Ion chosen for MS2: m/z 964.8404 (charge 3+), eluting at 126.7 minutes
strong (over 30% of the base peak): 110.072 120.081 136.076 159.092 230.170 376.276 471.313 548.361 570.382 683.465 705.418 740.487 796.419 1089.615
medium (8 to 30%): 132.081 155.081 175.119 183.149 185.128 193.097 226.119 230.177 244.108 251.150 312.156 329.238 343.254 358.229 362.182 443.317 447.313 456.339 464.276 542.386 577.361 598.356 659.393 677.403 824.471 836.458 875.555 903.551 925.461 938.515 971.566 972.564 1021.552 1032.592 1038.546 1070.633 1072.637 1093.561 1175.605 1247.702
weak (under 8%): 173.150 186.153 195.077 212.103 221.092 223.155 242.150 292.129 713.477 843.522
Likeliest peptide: (+229.16)-GALVLGYEGWLAGYQM(+15.99)NFETAK(+229.16) - 99%
Formula: C128[13C]8H204N28[15N]2O37S; Monoisotopic mass: 2891.4933 Da; Precursor mass error: +2.1 ppm; Intensity explained: 65%; Bond coverage: 14 of 21; From protein: Non-selective voltage-gated ion channel VDAC1 (VDAC1, P21796); Protein positions: 140-161; Protein's organism: Homo sapiens; Residues the ladder does not order: G1-A2, W10-M16
Marked peaks: immonium F 120.081, immonium Y 136.076, immonium W 159.092, AL internal 185.128, GY-28 internal 193.097, GY internal 221.092, cleaved tag 230.170, LAG internal 242.150, GW internal 244.108, YQ internal 292.129, b2 358.229, y1 376.276, a3 443.317, y2 447.313, b3 471.313, a4 542.386, y3 548.361, b4 570.382, y4-18 659.393, y4 677.403, b5 683.465, b6 740.487, y5 824.471, a7 875.555, b7 903.551, y6 938.515, y7-64 1021.552, b8 1032.592, b9 1089.615

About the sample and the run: The sample was sourced from Homo sapiens. Human cells were infected with SARS-CoV-2 and their proteome and translatome were profiled at 2, 6, 10 and 24 hours after infection. Samples were multiplexed with TMT labelling, with a bridge channel of control sample, and the pooled multiplex was fractionated by high-pH reversed-phase chromatography. Conditions of this sample: run type: fraction series; material: cells; fraction: 7. The proteins had been digested by trypsin. The instrument was Q Exactive HF, and the fragmentation method was HCD.